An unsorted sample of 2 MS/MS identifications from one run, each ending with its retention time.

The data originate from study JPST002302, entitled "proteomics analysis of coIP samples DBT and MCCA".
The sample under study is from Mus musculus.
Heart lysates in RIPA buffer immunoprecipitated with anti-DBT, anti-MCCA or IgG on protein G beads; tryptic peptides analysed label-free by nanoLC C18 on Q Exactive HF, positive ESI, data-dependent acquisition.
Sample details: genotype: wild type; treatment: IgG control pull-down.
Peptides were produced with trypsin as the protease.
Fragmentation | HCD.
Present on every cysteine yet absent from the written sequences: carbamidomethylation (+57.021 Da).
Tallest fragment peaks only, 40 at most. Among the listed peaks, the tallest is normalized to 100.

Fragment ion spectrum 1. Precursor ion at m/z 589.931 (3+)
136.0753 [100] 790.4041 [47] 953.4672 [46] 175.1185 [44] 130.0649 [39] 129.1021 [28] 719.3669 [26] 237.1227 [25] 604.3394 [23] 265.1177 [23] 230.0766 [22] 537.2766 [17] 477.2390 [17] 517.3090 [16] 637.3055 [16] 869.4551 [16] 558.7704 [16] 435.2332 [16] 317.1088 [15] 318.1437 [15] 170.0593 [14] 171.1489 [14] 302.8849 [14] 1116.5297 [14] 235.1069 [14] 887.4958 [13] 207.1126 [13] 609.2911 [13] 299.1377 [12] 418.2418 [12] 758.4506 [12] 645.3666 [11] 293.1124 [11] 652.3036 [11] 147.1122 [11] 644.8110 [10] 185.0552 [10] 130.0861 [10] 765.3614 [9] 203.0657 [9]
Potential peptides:
- SN[+0.9840]NYATYYADSVKDR	0.90
- SNN[+0.9840]YATYYADSVKDR	0.05
Interpreted peaks (best match):
136.0753 [100] [imm(Y)] 790.4041 [47] [y7] 953.4672 [46] [y8] 175.1185 [44] [y1] 130.0649 [39] [?] 129.1021 [28] [?] 719.3669 [26] [y6] 237.1227 [25] [int(TY-CO)] 604.3394 [23] [y5] 265.1177 [23] [int(TY)] 230.0766 [22] [int(N[+0.9840]N)] 537.2766 [17] [?] 477.2390 [17] [y8(2+)] 517.3090 [16] [y4] 637.3055 [16] [?] 869.4551 [16] [?] 558.7704 [16] [y9(2+)] 435.2332 [16] [?] 317.1088 [15] [b3] 318.1437 [15] [?] 170.0593 [14] [?] 171.1489 [14] [?] 302.8849 [14] [?] 1116.5297 [14] [y9] 235.1069 [14] [int(YA)] 887.4958 [13] [?] 207.1126 [13] [int(YA-CO)] 609.2911 [13] [y10(2+)] 299.1377 [12] [?] 418.2418 [12] [y3] 758.4506 [12] [?] 645.3666 [11] [?] 293.1124 [11] [?] 652.3036 [11] [?] 147.1122 [11] [?] 644.8110 [10] [y11(2+)] 185.0552 [10] [b2-H2O] 130.0861 [10] [?] 765.3614 [9] [?] 203.0657 [9] [b2]
Eluted at 18.8 min

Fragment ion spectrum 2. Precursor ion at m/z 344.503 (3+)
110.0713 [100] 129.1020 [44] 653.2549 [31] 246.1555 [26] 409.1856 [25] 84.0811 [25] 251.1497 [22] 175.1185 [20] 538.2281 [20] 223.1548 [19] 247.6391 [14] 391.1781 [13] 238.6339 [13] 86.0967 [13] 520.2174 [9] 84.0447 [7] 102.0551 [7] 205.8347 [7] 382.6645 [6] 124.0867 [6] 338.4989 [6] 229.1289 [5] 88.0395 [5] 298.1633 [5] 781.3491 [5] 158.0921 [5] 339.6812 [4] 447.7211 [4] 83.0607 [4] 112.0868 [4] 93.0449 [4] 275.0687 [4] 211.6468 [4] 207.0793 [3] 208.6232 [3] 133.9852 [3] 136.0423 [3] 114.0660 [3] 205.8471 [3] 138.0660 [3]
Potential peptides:
- HLKDEM[+31.9898]AR	0.90
Interpreted peaks:
110.0713 [100] [imm(H)] 129.1020 [44] [?] 653.2549 [31] [y5] 246.1555 [26] [y2] 409.1856 [25] [y3] 84.0811 [25] [imm(K-NH3)] 251.1497 [22] [b2] 175.1185 [20] [y1] 538.2281 [20] [y4] 223.1548 [19] [a2] 247.6391 [14] [b4(2+)] 391.1781 [13] [y6(2+)] 238.6339 [13] [b4-H2O(2+)] 86.0967 [13] [imm(L/I)] 520.2174 [9] [y4-H2O] 84.0447 [7] [imm(E-H2O)] 102.0551 [7] [imm(E)] 205.8347 [7] [?] 382.6645 [6] [y6-NH3(2+)] 124.0867 [6] [?] 338.4989 [6] [precursor-H2O(3+)] 229.1289 [5] [y2-NH3] 88.0395 [5] [imm(D)] 298.1633 [5] [?] 781.3491 [5] [y6] 158.0921 [5] [y1-NH3] 339.6812 [4] [?] 447.7211 [4] [y7(2+)] 83.0607 [4] [?] 112.0868 [4] [imm(R-NH3)] 93.0449 [4] [?] 275.0687 [4] [?] 211.6468 [4] [?] 207.0793 [3] [?] 208.6232 [3] [?] 133.9852 [3] [?] 136.0423 [3] [?] 114.0660 [3] [?] 205.8471 [3] [?] 138.0660 [3] [?]
Eluted at 4.9 min